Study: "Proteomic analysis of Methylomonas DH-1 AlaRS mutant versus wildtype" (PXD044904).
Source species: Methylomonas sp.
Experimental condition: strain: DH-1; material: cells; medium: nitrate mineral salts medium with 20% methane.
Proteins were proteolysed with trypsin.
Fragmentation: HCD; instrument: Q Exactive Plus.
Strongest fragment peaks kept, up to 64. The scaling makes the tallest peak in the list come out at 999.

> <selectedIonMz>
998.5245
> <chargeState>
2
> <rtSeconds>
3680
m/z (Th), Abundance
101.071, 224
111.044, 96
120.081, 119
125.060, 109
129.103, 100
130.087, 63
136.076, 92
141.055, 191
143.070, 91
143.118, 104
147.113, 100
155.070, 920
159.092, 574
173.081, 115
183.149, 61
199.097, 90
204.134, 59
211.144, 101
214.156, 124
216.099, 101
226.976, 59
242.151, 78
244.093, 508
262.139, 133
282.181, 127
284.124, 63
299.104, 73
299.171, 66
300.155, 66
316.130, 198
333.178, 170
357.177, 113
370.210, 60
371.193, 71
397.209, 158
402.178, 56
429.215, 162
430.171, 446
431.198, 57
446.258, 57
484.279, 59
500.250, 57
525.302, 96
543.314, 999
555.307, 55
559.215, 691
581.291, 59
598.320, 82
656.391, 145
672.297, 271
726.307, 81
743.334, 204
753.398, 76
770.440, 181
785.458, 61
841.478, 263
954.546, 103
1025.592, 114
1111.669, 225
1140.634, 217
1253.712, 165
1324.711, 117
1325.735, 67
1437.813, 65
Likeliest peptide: [Carbamidomethyl]-ADWELALDALANLPLADK (0.75)
Annotated peaks: a1 at 101.071, y1-H2O at 129.103, y1-NH3 at 130.087, y1 at 147.113, immonium W at 159.092, internal LP-CO at 183.149, internal LP at 211.144, a2 at 216.099, b2 at 244.093, y2 at 262.139, internal PLA at 282.181, internal LAN at 299.171, internal ALD at 300.155, internal WE at 316.130, y3 at 333.178, internal ALAN at 370.210, internal ALDA at 371.193, internal PLAD at 397.209, a3 at 402.178, internal WEL at 429.215, b3 at 430.171, y4 at 446.258, internal WELA at 500.250, y5-H2O at 525.302, y5 at 543.314, b4 at 559.215, y6 at 656.391, b5 at 672.297, b6 at 743.334, y7 at 770.440, y8 at 841.478, y10 at 1025.592, y11 at 1140.634, y12 at 1253.712, y14 at 1437.813